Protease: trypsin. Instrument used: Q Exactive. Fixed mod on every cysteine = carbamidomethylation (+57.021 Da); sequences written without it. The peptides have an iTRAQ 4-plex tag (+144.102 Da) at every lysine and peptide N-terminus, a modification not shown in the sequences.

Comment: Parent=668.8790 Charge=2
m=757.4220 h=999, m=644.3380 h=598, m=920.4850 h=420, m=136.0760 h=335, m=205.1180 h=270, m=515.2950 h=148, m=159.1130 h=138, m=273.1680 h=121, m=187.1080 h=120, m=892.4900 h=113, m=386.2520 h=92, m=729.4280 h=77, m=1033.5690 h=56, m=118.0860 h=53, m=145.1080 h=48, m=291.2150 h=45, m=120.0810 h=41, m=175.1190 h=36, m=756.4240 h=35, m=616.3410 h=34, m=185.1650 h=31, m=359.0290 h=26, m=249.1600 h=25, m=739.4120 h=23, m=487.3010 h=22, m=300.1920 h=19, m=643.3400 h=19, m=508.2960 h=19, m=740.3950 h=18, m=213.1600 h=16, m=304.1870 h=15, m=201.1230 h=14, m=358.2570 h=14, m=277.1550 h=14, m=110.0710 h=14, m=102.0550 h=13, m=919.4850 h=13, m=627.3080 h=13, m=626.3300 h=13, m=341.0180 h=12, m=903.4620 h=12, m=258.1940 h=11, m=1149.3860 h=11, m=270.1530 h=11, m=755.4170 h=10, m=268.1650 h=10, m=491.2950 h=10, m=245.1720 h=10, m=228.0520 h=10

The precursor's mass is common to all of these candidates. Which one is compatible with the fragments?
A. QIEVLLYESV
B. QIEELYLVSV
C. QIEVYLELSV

(B)

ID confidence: secure
Annotation:
ion	m/z
imm E	102.0550
y_1	118.0860
imm Y	136.0760
whole tag	145.1080
internal-LV-CO	185.1650
y_2-H2O	187.1080
y_2	205.1180
internal-LV	213.1600
a_1	245.1720
internal-LY-CO	249.1600
b_1	273.1680
internal-LY	277.1550
internal-LVS	300.1920
y_3	304.1870
a_2	358.2570
b_2	386.2520
a_3	487.3010
b_3	515.2950
a_4	616.3410
b_4-H2O	626.3300
b_4-NH3	627.3080
b_4	644.3380
a_5	729.4280
b_5-H2O	739.4120
b_5-NH3	740.3950
b_5	757.4220
a_6	892.4900
b_6-NH3	903.4620
b_6	920.4850
b_7	1033.5690